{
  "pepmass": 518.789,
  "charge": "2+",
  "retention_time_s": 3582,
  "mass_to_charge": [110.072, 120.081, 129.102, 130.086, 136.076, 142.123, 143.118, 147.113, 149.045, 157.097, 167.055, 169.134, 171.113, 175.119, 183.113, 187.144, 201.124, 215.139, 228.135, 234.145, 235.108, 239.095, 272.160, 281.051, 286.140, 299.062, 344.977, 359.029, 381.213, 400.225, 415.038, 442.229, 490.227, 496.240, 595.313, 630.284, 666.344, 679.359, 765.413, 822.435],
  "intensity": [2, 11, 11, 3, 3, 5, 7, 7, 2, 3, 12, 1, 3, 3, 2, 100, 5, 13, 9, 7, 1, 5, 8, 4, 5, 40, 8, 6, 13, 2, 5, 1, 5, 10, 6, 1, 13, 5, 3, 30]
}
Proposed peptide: TIGVAVDFSK
ID confidence: 99%
Modified residues: none
Elemental formula: C47H77N11O15
Monoisotopic mass: 1035.5601 Da
Matched intensity: 69%
Bond coverage: 8 of 9
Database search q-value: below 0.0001
From protein: UspA domain-containing protein (LOC101264358, A0A3Q7HYR0)
Residues: 6-15
Observed mass: 1035.563 Da
Stretches of unproven order: T1-I2
Fragment matches:
mz,ion
120.08,Imm-F
129.10,y1-H2O
130.09,y1-NH3
143.12,internal IG-CO
147.11,y1
157.10,internal GV
171.11,internal IG
187.14,a2
215.14,b2
228.14,internal GVA
234.15,y2
235.11,internal FS
272.16,b3
286.14,internal AVD
381.21,y3
496.24,y4
595.31,y5
666.34,y6
765.41,y7
822.44,y8

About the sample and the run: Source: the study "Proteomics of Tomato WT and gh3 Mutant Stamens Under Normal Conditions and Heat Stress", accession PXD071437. The sample was sourced from Solanum lycopersicum. Sample conditions: strain: Micro-Tom; material: stamens from 10 mm floral buds. For digestion, trypsin was used. Recorded on Q Exactive.